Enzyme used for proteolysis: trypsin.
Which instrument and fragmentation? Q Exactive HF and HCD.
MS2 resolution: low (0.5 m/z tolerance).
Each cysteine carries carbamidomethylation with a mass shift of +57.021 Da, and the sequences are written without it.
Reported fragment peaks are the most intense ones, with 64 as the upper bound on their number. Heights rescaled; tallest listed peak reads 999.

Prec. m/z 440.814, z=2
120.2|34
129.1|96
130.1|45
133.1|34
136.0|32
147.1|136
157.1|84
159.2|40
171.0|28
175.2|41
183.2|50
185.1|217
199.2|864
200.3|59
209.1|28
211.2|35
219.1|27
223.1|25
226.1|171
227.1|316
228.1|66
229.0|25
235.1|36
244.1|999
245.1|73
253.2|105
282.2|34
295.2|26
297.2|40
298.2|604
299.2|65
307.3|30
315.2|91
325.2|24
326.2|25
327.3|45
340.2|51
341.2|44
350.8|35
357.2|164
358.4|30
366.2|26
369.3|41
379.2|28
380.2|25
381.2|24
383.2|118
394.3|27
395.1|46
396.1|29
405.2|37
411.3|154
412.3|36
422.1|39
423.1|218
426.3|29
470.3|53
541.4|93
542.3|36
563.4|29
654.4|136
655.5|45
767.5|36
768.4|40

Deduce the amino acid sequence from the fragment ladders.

Precursor: m/z 440.814; charge: 2+; neutral mass: 879.613 Da.

y series (read from the C-terminus; start 19.018, water plus a proton):
y1 147.1: +128.1 = K/Q
y2 244.1: +97.0 = P
y3 357.2: +113.1 = L/I
y4 470.3: +113.1 = L/I
y5 541.4: +71.1 = A
y6 654.4: +113.0 = L/I
y7 767.5: +113.1 = L/I
Step from the final y ion to the whole peptide (MH+): 113.1 = L/I

b series, read from the N-terminus, starting from a proton (1.007):
b2 227.1: +226.1 = a mass that would fit E + P, or L/I + L/I
b4 411.3: +184.2 = a mass that would fit A + L/I, or P + S

The sequence assigned to this spectrum is LLLAIIPK, and its computed mass is 879.616 Da. These steps cannot tell L from I or K from Q.

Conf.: 99%
Annotated peaks: y1 = 147.1 | y2 = 244.1 | y3 = 357.2 | y4 = 470.3 | y5 = 541.4 | y6 = 654.4 | y7 = 767.5 | b2 = 227.1 | b4 = 411.3 | y1-H2O = 129.1 | y2-H2O = 226.1 | b2-H2O = 209.1 | a2 = 199.2 | y3 isotope = 358.4 | b4 isotope = 412.3 | y5 isotope = 542.3 | y6 isotope = 655.5